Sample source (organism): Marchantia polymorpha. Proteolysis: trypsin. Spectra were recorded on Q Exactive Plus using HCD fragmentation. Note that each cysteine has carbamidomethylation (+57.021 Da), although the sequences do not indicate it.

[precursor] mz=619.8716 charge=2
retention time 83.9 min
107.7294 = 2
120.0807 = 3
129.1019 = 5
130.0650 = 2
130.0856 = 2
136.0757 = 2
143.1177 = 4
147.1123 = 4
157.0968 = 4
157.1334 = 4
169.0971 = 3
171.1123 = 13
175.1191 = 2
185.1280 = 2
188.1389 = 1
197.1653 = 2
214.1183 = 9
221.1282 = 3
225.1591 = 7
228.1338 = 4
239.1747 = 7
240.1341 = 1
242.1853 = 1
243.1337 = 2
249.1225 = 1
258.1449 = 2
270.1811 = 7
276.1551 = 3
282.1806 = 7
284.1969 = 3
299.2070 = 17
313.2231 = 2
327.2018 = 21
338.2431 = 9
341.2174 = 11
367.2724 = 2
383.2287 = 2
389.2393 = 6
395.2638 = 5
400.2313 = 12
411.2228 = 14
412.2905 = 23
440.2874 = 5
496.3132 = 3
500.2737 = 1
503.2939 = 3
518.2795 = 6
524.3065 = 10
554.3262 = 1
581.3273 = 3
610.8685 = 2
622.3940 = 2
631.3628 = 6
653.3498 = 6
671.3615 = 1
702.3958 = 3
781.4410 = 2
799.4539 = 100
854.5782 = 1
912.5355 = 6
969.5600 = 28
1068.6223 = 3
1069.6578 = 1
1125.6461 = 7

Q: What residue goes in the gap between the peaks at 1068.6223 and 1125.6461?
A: The spacing of 57.0238 matches glycine (G), whose residue mass is 57.0215.

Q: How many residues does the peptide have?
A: Number of residues: 12.

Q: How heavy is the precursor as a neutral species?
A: 1237.729 Da = 2 × (m/z − 1.00728).

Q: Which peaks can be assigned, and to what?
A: {"129.1019": "y1-H2O", "130.0856": "y1-NH3", "143.1177": "a2", "147.1123": "y1", "157.0968": "internal GV", "157.1334": "internal AL-CO", "169.0971": "internal PA", "171.1123": "b2", "185.1280": "internal AL", "214.1183": "internal GVG", "242.1853": "a3", "243.1337": "internal LE", "258.1449": "y2-H2O", "270.1811": "b3", "276.1551": "y2", "282.1806": "internal LPA", "299.2070": "a4", "327.2018": "b4", "389.2393": "y3", "395.2638": "internal LPAL", "400.2313": "y7(2+)", "411.2228": "internal PALE", "412.2905": "a5", "440.2874": "b5", "500.2737": "y4-H2O", "518.2795": "y4", "524.3065": "internal PALEI", "554.3262": "y11-H2O(2+)", "610.8685": "precursor-H2O(2+)", "631.3628": "y5", "653.3498": "internal PALEIE", "702.3958": "y6", "781.4410": "y7-H2O", "799.4539": "y7", "912.5355": "y8", "969.5600": "y9", "1068.6223": "y10", "1125.6461": "y11"}

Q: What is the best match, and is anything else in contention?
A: LGVGLPALEIEK (99%)

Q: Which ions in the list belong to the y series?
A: y1, y2, y3, y4, y5, y6, y7, y8, y9, y10 and y11.